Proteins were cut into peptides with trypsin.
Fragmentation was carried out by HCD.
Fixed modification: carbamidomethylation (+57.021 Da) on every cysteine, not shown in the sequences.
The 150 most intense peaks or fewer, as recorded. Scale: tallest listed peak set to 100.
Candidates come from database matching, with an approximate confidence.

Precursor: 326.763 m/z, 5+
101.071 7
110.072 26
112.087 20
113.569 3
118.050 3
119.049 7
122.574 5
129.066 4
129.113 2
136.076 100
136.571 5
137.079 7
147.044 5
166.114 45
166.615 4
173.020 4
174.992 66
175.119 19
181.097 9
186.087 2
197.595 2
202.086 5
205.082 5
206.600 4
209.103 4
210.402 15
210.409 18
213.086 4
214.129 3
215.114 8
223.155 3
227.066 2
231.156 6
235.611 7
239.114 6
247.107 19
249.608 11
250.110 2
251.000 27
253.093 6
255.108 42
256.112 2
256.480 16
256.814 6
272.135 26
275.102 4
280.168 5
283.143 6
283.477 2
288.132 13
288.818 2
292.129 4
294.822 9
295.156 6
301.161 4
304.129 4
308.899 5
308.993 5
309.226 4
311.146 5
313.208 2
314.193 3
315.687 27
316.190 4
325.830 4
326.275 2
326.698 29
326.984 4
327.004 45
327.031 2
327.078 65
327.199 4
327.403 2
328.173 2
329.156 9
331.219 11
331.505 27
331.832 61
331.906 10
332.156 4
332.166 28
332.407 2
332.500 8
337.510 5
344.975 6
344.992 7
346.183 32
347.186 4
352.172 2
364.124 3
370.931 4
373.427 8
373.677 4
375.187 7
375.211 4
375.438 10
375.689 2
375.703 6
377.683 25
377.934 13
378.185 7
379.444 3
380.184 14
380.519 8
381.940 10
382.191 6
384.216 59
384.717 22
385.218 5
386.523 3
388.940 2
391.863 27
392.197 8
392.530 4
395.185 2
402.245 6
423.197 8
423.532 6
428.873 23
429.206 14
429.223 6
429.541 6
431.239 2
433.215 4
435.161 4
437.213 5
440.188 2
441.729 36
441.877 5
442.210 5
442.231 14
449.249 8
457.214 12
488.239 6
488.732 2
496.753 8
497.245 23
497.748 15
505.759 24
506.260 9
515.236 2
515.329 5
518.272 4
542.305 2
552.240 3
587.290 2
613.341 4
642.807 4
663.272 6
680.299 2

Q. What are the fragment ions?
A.
* 101.071 = imm Q
* 110.072 = imm H
* 112.087 = imm R-NH3
* 129.113 = imm R
* 136.076 = imm Y
* 136.571 = b2^2
* 137.079 = imm Y+i
* 166.114 = y2^2
* 166.615 = y2^2+i
* 175.119 = y1
* 186.087 = internal GQ
* 209.103 = internal HA
* 214.129 = internal RG
* 215.114 = y3-NH3^2
* 253.093 = internal DH
* 255.108 = b2-NH3
* 256.112 = b2-NH3+i
* 256.480 = y6^3
* 256.814 = y6^3+i
* 272.135 = b2
* 280.168 = y4^2
* 292.129 = internal QY
* 294.822 = y7^3
* 295.156 = y7^3+i
* 301.161 = a3
* 311.146 = b3-H2O
* 313.208 = y2-H2O
* 314.193 = y2-NH3
* 315.687 = y5^2
* 316.190 = y5^2+i
* 329.156 = b3
* 331.219 = y2
* 337.510 = y8^3
* 375.211 = y6-H2O^2
* 375.703 = y6-NH3^2
* 384.216 = y6^2
* 384.717 = y6^2+i
* 385.218 = internal IDR
* 391.863 = y9^3
* 392.197 = y9^3+i
* 392.530 = y9^3+2i
* 429.223 = y3-NH3
* 433.215 = y7-NH3^2
* 437.213 = internal DHAI
* 440.188 = b4-NH3
* 441.729 = y7^2
* 442.231 = y7^2+i
* 457.214 = b4
* 496.753 = y8-H2O^2
* 497.245 = y8-NH3^2
* 497.748 = y8-NH3^2+i
* 505.759 = y8^2
* 506.260 = y8^2+i
* 542.305 = y4-NH3
* 587.290 = y9^2
* 613.341 = y5-NH3
* 642.807 = y10-NH3^2

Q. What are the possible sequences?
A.
1. DRGQYQDHAIDRR (secure)

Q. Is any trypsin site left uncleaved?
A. 2, C-terminal to R2 and R12.

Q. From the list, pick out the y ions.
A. y1, y2, y4, y5, y6, y7, y8 and y9.

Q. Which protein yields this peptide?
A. Scaffold attachment factor B2 (SAFB2, Q14151), residues 772 to 784.